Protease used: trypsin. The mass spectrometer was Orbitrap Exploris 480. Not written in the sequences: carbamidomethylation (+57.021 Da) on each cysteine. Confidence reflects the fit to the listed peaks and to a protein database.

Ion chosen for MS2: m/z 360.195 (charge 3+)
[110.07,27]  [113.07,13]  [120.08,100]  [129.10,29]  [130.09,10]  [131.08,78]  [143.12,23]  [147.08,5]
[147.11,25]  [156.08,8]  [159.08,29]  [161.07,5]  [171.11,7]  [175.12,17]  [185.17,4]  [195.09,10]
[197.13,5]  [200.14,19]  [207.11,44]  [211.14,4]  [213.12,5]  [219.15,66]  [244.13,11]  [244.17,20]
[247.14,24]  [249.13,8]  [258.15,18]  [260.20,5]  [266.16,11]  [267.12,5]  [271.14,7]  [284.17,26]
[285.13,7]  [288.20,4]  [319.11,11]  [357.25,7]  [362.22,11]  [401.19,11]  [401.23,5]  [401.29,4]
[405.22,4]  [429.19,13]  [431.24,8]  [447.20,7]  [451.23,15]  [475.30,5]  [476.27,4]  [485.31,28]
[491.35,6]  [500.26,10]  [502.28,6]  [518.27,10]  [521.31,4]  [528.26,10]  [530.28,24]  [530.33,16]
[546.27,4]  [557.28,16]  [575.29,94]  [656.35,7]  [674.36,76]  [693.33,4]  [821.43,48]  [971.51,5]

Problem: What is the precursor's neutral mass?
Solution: That works out to 1077.563 Da: (m/z − 1.00728) × 3.

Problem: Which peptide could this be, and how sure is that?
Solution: SAVFVGSFHK
Reliability: 99%

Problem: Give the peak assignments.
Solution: 147.11: y1 | 284.17: y2 | 431.24: y3 | 518.27: y4 | 575.29: y5 | 674.36: y6 | 821.43: y7 | 159.08: b2 | 258.15: b3 | 129.10: y1-H2O | 130.09: y1-NH3 | 266.16: y2-H2O | 500.26: y4-H2O | 557.28: y5-H2O | 656.35: y6-H2O | 131.08: a2 | 143.12: internal AV-CO | 171.11: internal AV | 219.15: internal VF-CO | 244.13: internal VGS | 247.14: internal VF | 285.13: internal FH | 429.19: internal GSFH | 110.07: Imm-H | 120.08: Imm-F

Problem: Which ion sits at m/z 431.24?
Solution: It is y3 at m/z 431.24: the last 3 residues (FHK), charge 1+.

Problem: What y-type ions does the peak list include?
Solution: y1, y2, y3, y4, y5, y6 and y7.